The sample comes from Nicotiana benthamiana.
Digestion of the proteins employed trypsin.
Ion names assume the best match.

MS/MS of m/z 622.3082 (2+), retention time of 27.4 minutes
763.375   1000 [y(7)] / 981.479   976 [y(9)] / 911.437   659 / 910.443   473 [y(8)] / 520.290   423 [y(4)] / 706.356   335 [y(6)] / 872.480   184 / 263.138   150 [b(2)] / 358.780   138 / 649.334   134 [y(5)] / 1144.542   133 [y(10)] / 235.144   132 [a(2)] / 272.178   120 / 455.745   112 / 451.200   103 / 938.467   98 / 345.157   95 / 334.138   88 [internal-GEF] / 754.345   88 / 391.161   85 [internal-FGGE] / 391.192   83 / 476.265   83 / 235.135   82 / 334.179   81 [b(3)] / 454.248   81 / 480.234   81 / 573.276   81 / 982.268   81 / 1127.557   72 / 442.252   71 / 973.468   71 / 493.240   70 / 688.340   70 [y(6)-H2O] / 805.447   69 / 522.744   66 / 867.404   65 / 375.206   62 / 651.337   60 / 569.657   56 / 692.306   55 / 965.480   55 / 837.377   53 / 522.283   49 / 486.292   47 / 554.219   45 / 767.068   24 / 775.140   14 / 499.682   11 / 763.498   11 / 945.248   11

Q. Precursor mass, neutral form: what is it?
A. 1242.602 Da; that is (m/z − 1.00728) times 2.

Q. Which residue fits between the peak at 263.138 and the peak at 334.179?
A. A gap of 71.041 fits alanine (A), residue mass 71.037.

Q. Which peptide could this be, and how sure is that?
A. VYAFGGEFTPR
Conf.: 99%

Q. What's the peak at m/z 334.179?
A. The ion at m/z 334.179 is b(3), corresponding to the first 3 residues (VYA), charge 1+.